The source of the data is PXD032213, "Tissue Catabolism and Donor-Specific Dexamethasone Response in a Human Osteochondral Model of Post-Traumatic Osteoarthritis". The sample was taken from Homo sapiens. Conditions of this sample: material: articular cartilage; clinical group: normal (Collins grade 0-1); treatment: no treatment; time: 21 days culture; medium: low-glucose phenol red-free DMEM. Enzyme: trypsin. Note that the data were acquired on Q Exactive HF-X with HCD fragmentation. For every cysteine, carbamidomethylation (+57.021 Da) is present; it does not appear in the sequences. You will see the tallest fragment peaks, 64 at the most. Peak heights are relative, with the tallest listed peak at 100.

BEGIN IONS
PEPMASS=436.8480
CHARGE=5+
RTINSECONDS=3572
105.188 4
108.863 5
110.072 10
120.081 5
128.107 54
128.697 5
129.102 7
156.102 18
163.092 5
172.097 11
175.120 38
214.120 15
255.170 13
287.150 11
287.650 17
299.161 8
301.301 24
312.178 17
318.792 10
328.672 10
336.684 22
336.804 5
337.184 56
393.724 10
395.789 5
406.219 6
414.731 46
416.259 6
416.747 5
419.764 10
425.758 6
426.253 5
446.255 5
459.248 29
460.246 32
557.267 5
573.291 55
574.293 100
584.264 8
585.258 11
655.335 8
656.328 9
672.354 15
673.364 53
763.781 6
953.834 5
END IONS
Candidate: RFLSYPRFVEVLVVADNR
Chance of being right: 60%
Precursor neutral mass: 2179.204 Da
Annotated peaks:
immonium F: 120.08
y1: 175.12
b2-NH3: 287.15
y5 2+: 287.65
y6-NH3 2+: 328.67
y6 2+: 337.18
y7 2+: 393.72
y5-NH3: 557.27
y5: 574.29
y6-NH3: 656.33
y6: 673.36